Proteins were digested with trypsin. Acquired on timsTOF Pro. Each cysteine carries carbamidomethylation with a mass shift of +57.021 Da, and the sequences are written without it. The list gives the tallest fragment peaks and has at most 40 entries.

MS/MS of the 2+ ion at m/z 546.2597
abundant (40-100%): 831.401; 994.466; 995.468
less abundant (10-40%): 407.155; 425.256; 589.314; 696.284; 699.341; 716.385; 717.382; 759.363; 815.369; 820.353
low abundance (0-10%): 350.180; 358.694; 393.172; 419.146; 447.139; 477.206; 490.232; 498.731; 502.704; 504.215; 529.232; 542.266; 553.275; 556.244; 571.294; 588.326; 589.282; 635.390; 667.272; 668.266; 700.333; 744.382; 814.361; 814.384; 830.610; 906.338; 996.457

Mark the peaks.
350.18: y5-NH3++, 358.69: y5++, 407.16: internal YDQ, 425.26: y3+, 504.22: b4+, 571.29: y4-NH3+, 588.33: y4+, 667.27: b5+, 716.39: y5+, 814.38: y6-NH3+, 831.40: y6+, 994.47: y7+

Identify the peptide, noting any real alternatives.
{"PYDQYLHR": 0.99}

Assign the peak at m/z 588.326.
The identity of the m/z 588.326 peak is y4+: the last 4 residues (YLHR), charge 1+.

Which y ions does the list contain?
y3, y4, y5, y6 and y7.